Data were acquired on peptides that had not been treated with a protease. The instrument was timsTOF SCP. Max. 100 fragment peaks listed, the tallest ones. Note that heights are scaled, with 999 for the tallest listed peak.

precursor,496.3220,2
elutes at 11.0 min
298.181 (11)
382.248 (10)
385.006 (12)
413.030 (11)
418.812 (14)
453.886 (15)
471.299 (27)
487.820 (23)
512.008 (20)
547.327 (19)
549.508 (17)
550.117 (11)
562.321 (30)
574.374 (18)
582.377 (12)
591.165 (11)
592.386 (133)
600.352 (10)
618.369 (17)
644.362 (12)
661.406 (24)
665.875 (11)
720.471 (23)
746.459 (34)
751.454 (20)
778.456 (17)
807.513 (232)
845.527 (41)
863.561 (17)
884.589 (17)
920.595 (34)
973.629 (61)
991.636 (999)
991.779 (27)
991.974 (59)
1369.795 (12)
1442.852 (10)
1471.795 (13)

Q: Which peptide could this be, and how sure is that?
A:
1. ALSKAFKVK [0.99]

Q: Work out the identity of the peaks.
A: 592.386 is y5+, 720.471 is y6+, 807.513 is y7+, 920.595 is y8+, 471.299 is b5+, 618.369 is b6+, 746.459 is b7+, 845.527 is b8+, 382.248 is b4-H2O+, 600.352 is b6-H2O+, 991.636 is precursor+

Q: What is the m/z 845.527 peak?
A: m/z 845.527 is assigned as b8+, that is, the first 8 residues (ALSKAFKV), charge 1+.

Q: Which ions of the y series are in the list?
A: y5, y6, y7 and y8.